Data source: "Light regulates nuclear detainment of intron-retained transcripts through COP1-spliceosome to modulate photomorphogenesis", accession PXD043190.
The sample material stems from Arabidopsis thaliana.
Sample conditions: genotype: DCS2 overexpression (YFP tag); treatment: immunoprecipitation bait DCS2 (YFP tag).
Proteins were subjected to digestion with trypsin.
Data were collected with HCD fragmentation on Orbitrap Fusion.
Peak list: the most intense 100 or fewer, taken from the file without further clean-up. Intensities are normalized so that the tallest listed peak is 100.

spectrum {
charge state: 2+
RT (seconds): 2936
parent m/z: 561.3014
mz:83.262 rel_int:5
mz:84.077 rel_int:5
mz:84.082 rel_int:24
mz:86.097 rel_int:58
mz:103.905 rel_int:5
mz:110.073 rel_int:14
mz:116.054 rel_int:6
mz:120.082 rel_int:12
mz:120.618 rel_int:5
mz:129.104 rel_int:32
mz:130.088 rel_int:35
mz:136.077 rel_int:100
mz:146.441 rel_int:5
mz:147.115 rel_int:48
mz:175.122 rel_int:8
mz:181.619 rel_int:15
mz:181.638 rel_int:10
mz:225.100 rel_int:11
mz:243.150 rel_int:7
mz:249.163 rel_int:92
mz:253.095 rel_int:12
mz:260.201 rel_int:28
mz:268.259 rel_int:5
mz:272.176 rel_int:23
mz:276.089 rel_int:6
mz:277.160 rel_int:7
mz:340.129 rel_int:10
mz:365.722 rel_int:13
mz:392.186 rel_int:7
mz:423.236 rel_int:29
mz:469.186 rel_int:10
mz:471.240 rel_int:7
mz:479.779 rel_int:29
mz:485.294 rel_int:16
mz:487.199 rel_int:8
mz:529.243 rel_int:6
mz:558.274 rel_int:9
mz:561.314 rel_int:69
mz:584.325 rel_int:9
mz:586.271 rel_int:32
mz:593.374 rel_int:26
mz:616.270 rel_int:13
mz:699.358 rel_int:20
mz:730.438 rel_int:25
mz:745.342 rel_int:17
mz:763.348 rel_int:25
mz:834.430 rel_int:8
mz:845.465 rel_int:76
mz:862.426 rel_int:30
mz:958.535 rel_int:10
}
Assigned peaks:
y1 147.115
y2 260.201
y5 593.374
y6 730.438
y6++ 365.722
y7 845.465
y7++ 423.236
y8 958.535
y8++ 479.779
b2 277.160
b3 392.186
b4 529.243
b5 616.270
b6 763.348
b7 862.426
y1-H2O 129.104
y1-NH3 130.088
b6-H2O 745.342
a2 249.163
a7 834.430
precursor++ 561.314
internal HS 225.100
internal DH 253.095
internal DHS 340.129
internal HSFV 471.240
internal DHSF 487.199
immonium K-NH3 84.082
immonium L/I 86.097
immonium H 110.073
immonium F 120.082
immonium Y 136.077
Candidate sequences: {"YIDHSFVLK": "confident, 99%"}
Monoisotopic mass: 1120.5917 Da
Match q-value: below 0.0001